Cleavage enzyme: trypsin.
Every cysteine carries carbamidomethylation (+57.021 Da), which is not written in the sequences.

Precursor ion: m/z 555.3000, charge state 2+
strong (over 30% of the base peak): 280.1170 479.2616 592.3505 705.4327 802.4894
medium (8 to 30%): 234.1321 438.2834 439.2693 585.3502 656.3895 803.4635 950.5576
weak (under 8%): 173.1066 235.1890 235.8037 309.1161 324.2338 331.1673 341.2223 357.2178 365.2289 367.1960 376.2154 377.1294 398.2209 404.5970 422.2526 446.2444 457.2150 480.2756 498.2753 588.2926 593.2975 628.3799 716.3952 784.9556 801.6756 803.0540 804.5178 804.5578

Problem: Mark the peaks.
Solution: 479.26 = y4; 592.35 = y5 +I; 705.43 = y6 +I; 802.49 = y7 +P

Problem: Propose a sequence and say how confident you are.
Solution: CFPIINFAK (confidence 98%)